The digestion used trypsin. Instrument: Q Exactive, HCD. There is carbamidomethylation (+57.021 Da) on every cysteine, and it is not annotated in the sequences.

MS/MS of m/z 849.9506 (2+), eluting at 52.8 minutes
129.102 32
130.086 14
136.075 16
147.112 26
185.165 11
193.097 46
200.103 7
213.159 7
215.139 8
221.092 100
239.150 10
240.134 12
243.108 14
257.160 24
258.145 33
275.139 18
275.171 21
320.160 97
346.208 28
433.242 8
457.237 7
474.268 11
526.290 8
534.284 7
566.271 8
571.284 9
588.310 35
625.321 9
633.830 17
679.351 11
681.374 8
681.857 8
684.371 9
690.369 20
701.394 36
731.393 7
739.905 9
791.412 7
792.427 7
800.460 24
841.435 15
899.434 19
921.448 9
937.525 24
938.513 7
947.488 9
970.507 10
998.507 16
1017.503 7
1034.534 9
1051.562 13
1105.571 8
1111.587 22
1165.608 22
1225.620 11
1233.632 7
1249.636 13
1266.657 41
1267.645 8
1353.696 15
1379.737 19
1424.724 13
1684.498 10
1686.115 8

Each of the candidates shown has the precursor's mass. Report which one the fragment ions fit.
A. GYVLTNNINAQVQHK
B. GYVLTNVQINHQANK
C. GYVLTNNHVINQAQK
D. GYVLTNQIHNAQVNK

Which one? C, GYVLTNNHVINQAQK.

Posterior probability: 0.99
Peak annotations: 129.102 -> y1-H2O, 130.086 -> y1-NH3, 136.075 -> imm Y, 147.112 -> y1, 185.165 -> internal VL-CO, 193.097 -> a2, 200.103 -> internal QA, 213.159 -> internal VL, 215.139 -> internal LT, 221.092 -> b2, 243.108 -> internal NQ, 257.160 -> y2-H2O, 258.145 -> y2-NH3, 275.171 -> y2, 320.160 -> b3, 346.208 -> y3, 433.242 -> b4, 457.237 -> y4-NH3, 474.268 -> y4, 526.290 -> y9++, 571.284 -> y5-NH3, 588.310 -> y5, 625.321 -> y11-NH3++, 633.830 -> y11++, 681.374 -> y12-H2O++, 681.857 -> y12-NH3++, 684.371 -> y6-NH3, 690.369 -> y12++, 701.394 -> y6, 731.393 -> y13-NH3++, 739.905 -> y13++, 800.460 -> y7, 841.435 -> prec-NH3++, 899.434 -> b8, 937.525 -> y8, 970.507 -> a9, 998.507 -> b9, 1034.534 -> y9-NH3, 1051.562 -> y9, 1111.587 -> b10, 1165.608 -> y10, 1225.620 -> b11, 1249.636 -> y11-NH3, 1266.657 -> y11, 1353.696 -> b12, 1379.737 -> y12, 1424.724 -> b13